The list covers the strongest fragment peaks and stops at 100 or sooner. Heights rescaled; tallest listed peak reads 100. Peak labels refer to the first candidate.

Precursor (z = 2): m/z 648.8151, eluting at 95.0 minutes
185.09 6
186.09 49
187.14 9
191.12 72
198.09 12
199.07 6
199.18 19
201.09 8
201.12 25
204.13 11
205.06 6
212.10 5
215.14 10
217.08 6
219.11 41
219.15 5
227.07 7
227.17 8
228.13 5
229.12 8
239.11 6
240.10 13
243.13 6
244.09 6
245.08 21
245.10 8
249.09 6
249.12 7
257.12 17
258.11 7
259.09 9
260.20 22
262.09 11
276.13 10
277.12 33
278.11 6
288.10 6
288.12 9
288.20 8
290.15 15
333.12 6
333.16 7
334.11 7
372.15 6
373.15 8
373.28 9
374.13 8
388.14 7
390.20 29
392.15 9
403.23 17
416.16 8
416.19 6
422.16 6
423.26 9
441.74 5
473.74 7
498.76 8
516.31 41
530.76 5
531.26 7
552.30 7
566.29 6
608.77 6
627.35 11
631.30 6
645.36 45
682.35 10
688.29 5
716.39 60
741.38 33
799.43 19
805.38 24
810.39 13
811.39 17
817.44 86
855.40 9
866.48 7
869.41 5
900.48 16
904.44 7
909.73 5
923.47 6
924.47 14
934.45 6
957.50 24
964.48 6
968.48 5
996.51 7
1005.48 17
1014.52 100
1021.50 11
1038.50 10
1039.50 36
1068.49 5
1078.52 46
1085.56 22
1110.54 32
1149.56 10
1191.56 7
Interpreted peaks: 191.12 (a2) | 219.11 (b2) | 262.09 (GGM(ox) internal) | 276.13 (b3) | 290.15 (y2) | 333.12 (AGGM(ox) internal) | 333.16 (b4) | 403.23 (y3) | 416.19 (b5-64) | 473.74 (y8-18^2) | 516.31 (y4) | 530.76 (y10-18^2) | 531.26 (y10-18^2 M+1) | 627.35 (y5-18) | 645.36 (y5) | 716.39 (y6) | 799.43 (y7-18) | 817.44 (y7) | 900.48 (y8-64) | 957.50 (y9-64) | 964.48 (y8) | 1014.52 (y10-64) | 1021.50 (y9) | 1078.52 (y10) | 1085.56 (y11-64) | 1149.56 (y11)
Match: FAGGM(ox)TAELLDR - 99%
Mods: oxidation on M5; Calculated monoisotopic mass: 1295.6180 Da; Precursor mass error: -1.8 ppm; Explained intensity: 46%; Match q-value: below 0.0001; Residues whose order the peaks leave open: D11-R12
Apparently also in the isolation window: NAADLEEEYLK, 2+, precursor 647.81. Ions: 186.09 (b2) | 257.12 (b3) | 260.20 (y2) | 372.15 (b4) | 423.26 (y3) | 552.30 (y4) | 810.39 (y6) | 923.47 (y7) | 1038.50 (y8)

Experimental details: The sample was prepared from Chlorobaculum tepidum TLS. Experimental condition: material: whole cell lysate; time: 20 hours post incubation. Digestion of the proteins employed trypsin. The spectra were recorded with HCD fragmentation.